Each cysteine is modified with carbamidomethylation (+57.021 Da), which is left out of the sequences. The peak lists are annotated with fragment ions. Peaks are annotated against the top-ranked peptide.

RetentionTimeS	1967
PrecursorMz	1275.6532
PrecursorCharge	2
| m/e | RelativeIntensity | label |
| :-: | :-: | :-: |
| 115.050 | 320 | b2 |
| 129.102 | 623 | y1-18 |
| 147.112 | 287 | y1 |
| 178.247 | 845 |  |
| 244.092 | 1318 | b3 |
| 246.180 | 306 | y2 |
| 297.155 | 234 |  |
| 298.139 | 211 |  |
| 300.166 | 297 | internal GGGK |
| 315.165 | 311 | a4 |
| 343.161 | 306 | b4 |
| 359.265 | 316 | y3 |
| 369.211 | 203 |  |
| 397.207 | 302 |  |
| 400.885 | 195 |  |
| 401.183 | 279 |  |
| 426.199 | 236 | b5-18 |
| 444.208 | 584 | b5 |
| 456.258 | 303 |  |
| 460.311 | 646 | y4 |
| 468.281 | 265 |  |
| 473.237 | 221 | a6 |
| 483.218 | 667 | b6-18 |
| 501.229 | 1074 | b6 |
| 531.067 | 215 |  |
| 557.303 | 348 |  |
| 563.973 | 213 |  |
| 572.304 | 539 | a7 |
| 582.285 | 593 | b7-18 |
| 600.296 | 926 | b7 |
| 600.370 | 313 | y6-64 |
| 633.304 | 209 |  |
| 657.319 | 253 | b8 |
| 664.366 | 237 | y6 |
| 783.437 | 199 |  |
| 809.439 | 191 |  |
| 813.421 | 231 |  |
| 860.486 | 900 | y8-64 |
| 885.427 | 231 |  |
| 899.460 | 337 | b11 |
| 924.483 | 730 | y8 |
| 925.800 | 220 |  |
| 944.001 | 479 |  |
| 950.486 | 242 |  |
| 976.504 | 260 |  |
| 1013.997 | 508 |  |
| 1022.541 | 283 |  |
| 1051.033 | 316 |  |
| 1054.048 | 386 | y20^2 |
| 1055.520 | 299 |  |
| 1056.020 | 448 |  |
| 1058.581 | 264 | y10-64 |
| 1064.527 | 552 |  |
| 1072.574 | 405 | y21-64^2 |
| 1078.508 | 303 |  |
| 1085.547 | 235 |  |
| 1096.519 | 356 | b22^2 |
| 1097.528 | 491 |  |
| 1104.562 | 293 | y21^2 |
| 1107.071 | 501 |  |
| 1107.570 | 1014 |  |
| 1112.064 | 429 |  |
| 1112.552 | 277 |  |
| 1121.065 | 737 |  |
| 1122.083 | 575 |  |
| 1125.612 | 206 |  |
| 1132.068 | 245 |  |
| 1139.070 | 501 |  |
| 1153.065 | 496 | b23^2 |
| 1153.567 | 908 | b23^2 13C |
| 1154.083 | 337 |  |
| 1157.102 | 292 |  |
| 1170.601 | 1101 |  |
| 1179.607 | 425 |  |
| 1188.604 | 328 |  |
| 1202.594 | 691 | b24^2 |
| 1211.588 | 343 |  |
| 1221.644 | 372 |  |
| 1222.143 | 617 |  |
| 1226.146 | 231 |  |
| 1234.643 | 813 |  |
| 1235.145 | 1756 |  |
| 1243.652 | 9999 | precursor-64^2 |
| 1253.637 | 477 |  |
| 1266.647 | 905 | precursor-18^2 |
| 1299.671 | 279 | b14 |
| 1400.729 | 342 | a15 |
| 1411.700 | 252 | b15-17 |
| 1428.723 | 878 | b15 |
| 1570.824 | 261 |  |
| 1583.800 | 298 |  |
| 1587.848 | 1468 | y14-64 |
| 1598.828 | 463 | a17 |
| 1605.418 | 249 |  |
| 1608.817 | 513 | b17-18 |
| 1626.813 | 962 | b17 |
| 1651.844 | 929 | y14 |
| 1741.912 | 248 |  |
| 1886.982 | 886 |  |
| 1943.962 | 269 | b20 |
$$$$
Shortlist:
  GGEVTGVGGGKPFREPTPYGM[Oxidation]TLVK (0.99)
Modifications: oxidation on M21
Chemical formula: C113H180N30O35S
Theoretical neutral mass: 2549.2948 Da
Explained intensity: 59%
Bonds covered: 17 of 24
Neutral mass: 2549.292 Da
Stretches of unproven order: G9-K11, P12-R14, P16-T17, P18-Y19

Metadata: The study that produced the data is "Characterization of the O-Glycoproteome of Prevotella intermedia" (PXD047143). The sample was obtained from Prevotella intermedia ATCC 25611 = DSM 20706. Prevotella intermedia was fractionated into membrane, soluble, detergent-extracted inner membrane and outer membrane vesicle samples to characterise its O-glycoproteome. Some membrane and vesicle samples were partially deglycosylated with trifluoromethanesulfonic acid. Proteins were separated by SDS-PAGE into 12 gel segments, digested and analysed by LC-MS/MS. The sample: strain: ATCC 25611. Protease: trypsin. The data come from Orbitrap Fusion Lumos.